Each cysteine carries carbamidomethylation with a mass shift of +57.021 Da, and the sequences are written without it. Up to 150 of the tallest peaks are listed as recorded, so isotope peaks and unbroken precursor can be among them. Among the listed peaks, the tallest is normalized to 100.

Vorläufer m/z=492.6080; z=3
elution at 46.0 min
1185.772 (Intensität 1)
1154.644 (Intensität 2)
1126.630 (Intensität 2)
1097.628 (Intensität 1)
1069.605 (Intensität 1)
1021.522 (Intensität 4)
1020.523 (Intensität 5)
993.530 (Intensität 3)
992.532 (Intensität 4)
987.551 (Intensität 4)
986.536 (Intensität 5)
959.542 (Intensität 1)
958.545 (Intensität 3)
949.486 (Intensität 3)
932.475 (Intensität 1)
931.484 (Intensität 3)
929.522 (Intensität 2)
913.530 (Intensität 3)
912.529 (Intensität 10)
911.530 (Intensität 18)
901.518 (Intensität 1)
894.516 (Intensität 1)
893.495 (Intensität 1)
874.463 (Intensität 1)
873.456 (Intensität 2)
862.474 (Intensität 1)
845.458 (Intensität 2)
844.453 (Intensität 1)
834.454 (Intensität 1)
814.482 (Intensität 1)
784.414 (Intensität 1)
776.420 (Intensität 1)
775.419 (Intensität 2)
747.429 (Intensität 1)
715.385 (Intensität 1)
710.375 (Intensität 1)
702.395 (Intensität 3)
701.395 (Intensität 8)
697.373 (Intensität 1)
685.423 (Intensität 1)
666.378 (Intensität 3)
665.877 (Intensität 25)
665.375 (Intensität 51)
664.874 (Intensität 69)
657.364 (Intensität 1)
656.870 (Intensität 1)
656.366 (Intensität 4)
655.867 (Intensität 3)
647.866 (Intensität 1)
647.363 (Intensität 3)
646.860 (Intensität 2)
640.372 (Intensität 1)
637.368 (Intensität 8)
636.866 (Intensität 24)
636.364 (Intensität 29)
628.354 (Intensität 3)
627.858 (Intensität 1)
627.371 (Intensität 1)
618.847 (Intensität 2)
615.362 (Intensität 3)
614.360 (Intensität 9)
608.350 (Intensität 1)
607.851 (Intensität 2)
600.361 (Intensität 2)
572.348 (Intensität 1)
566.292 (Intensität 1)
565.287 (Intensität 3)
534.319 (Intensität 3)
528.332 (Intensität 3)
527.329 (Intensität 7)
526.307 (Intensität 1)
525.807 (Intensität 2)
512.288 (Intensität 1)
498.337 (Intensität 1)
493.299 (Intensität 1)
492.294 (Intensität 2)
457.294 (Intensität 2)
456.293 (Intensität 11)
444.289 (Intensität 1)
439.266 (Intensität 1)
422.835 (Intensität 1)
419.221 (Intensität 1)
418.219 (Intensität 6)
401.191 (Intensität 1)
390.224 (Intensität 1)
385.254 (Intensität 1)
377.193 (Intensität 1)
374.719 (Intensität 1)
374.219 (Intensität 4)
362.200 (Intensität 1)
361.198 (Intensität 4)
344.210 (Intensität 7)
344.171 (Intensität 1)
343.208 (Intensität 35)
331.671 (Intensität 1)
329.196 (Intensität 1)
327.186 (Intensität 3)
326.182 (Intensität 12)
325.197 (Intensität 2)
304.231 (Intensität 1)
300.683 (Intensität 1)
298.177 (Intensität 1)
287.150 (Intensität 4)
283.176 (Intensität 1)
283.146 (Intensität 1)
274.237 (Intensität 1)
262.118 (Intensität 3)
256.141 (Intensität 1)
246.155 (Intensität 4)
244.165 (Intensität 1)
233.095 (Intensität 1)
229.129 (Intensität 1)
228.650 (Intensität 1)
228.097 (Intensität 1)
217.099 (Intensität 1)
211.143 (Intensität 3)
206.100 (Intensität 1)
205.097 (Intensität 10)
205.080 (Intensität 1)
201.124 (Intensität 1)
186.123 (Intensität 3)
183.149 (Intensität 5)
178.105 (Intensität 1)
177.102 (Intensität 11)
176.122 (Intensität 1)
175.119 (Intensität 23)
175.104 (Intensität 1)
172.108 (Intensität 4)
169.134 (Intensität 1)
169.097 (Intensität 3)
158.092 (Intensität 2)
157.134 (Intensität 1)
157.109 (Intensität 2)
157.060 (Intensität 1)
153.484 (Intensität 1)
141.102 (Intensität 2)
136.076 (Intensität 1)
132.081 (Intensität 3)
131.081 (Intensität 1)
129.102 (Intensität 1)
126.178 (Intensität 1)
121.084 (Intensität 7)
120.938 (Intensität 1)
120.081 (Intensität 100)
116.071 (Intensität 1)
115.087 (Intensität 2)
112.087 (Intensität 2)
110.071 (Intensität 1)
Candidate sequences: {"FGGFRPLSSALPAR": "99%"}
Mods: none
Elemental formula: C68H106N20O17
Share of listed intensity explained: 86%
Bonds covered: 13 of 13
Source protein: Zinc finger protein 219 (ZNF219, Q9P2Y4)
Species: Homo sapiens
Observed mass: 1474.802 Da
Interpreted peaks: 112.09 = immonium R-NH3 | 120.08 = immonium F | 121.08 = immonium F 13C | 141.10 = int PA-CO | 157.11 = y1-H2O | 158.09 = y1-NH3 | 169.10 = int PA | 172.11 = y3^2 | 175.12 = y1 | 176.12 = y1 13C | 177.10 = a2 | 178.11 = a2 13C | 183.15 = int PL-CO | 201.12 = int LS | 205.10 = b2 | 206.10 = b2 13C | 211.14 = int PL | 228.65 = y4^2 | 229.13 = y2-NH3 | 246.16 = y2 | 262.12 = b3 | 283.15 = b5^2 | 298.18 = int PLS | 325.20 = y3-H2O | 326.18 = y3-NH3 | 327.19 = y3-NH3 13C | 331.67 = b6^2 | 343.21 = y3 | 344.21 = y3 13C | 361.20 = int GFR | 362.20 = int GFR 13C | 418.22 = int GGFR | 419.22 = int GGFR 13C | 439.27 = y4-NH3 | 456.29 = y4 | 457.29 = y4 13C | 525.81 = y10-NH3^2 | 526.31 = y10-NH3^2 13C | 527.33 = y5 | 528.33 = y5 13C | 534.32 = y10^2 | 565.29 = b5 | 566.29 = b5 13C | 607.85 = y11^2 | 608.35 = y11^2 13C | 614.36 = y6 | 615.36 = y6 13C | 636.36 = y12^2 | 636.87 = y12^2 13C | 637.37 = y12^2 13C2 | 655.87 = y13-H2O^2 | 656.37 = y13-NH3^2 | 656.87 = y13-NH3^2 13C | 664.87 = y13^2 | 665.38 = y13^2 13C | 665.88 = y13^2 13C2 | 666.38 = y13^2 13C3 | 701.40 = y7 | 702.40 = y7 13C | 747.43 = a7 | 775.42 = b7 | 776.42 = b7 13C | 814.48 = y8 | 844.45 = b8-H2O | 911.53 = y9 | 912.53 = y9 13C | 913.53 = y9 13C2 | 931.48 = b9-H2O | 949.49 = b9 | 992.53 = a10 | 993.53 = a10 13C | 1020.52 = b10 | 1021.52 = b10 13C

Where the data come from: The biological material was derived from Homo sapiens. Which fragmentation method? HCD.